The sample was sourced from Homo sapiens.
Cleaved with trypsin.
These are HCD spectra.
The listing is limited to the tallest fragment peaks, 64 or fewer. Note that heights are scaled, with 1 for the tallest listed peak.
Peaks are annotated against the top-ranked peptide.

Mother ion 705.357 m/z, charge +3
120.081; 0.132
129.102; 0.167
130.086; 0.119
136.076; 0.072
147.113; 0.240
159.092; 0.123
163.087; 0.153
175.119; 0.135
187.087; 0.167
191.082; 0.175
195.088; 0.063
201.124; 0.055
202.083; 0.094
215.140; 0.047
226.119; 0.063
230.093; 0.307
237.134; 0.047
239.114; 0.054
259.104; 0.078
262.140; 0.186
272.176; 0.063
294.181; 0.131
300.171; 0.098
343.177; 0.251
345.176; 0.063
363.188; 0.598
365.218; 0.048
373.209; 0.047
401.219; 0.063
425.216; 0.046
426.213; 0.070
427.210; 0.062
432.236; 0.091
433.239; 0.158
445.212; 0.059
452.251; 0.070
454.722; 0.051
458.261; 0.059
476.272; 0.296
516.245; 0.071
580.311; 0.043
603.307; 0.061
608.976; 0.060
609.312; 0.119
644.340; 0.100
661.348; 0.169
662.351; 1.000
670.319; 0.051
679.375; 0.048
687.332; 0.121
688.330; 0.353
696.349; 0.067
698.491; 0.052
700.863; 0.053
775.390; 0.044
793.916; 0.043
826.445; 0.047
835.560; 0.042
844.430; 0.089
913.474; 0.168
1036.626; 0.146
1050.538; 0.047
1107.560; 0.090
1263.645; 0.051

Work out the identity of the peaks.
120.081 imm. F | 129.102 y1-H2O | 130.086 y1-NH3 | 147.113 y1 | 163.087 a1 | 191.082 b1 | 294.181 y2 | 365.218 y3 | 425.216 int(VHTS) | 426.213 b7++ | 427.210 b3 | 452.251 y4 | 454.722 b8++ | 580.311 y5 | 608.976 y17+++ | 609.312 y17+++ isotope | 662.351 y6-NH3 | 679.375 y6 | 696.349 b6-H2O | 700.863 y13++ | 793.916 y15++ | 826.445 y7 | 844.430 y16++ | 913.474 y8 | 1050.538 y9 | 1107.560 y10 | 1263.645 y12

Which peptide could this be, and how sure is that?
1) (+43.01)-FVHTSVHGVGHSFVQSAFK 99%